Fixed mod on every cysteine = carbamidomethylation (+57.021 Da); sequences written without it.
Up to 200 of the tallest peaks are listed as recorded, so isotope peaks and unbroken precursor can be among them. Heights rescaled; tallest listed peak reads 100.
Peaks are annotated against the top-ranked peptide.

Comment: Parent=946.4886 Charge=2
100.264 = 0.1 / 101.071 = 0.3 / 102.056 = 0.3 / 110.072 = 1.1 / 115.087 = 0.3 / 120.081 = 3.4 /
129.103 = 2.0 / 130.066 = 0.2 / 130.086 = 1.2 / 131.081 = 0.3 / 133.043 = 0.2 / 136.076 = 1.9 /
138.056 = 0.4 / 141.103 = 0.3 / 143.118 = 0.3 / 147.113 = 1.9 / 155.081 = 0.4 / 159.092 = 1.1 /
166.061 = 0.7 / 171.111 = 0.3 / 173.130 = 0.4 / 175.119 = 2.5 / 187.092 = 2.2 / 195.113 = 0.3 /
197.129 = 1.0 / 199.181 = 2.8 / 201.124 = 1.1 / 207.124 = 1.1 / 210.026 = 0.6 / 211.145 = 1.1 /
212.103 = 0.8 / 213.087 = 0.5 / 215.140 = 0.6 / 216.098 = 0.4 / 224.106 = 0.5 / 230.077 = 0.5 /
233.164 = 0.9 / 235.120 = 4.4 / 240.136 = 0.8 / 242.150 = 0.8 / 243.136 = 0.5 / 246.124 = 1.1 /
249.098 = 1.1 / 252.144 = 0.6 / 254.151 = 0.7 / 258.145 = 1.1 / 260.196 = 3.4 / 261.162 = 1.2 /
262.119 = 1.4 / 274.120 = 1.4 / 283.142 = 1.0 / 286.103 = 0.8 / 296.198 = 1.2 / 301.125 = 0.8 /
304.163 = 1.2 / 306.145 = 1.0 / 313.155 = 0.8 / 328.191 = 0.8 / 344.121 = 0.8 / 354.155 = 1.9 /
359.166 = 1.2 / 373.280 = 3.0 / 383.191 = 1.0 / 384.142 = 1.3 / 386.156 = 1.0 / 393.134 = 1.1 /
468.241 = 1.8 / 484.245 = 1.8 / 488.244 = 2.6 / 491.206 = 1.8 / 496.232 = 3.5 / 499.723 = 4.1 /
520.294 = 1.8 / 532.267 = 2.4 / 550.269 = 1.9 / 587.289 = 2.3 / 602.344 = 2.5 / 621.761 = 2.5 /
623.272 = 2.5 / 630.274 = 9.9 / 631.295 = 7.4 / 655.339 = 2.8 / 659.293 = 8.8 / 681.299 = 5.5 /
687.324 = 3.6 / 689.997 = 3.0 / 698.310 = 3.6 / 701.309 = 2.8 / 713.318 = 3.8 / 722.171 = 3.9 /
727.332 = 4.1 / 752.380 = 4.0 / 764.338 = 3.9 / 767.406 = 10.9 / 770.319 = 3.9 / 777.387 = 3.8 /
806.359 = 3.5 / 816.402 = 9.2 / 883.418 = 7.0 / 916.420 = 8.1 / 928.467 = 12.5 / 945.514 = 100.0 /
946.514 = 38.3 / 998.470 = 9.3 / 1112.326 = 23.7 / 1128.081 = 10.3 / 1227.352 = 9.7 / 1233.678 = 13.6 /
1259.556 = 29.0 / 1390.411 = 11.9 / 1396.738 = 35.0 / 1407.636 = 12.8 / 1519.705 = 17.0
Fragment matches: 1396.738 [y12], 1259.556 [b12], 1519.705 [b14], 1233.678 [y11], 767.406 [y13 2+], 630.274 [b12 2+], 659.293 [b6], 916.420 [b9], 631.295 [a6], 235.120 [internal-PH], 698.310 [b7-H2O], 496.232 [b5], 260.196 [y2], 120.081 [imm F], 373.280 [y3], 621.761 [b12-NH3 2+], 129.103 [y1-H2O], 147.113 [y1], 136.076 [imm Y], 262.119 [b3], 130.086 [y1-NH3], 359.166 [b4], 261.162 [internal-FL], 207.124 [internal-PH-CO], 201.124 [internal-TV], 258.145 [internal-GTV], 110.072 [imm H], 233.164 [internal-FL-CO], 344.121 [internal-NND], 240.136 [internal-GTV-H2O], 230.077 [internal-ND], 173.130 [internal-TV-CO]
Possible peptides:
1. GGFPHYGTVNNDFLLLK (99%)
Elemental formula: C89H130N22O24
Calculated monoisotopic mass: 1890.9628 Da
Mass error: -0.1 ppm
Observed mass: 1890.963 Da
Specificity: one end was not made by the enzyme

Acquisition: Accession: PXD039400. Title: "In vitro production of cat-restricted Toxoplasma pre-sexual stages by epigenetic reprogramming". The study's record names Homo sapiens and Toxoplasma gondii RH. Sample details: strain: RH AP2XII-1 mAID / AP2XI-2 mAID; material: infected human foreskin fibroblast cells; genotype: AP2XII-1 and AP2XI-2 conditional double knockdown (auxin-inducible degron); treatment: indole-3-acetic acid (AP2 depletion); time: 48 h; medium: DMEM with 10% fetal bovine serum. Proteolytic enzyme: trypsin. These spectra were measured on Q Exactive HF.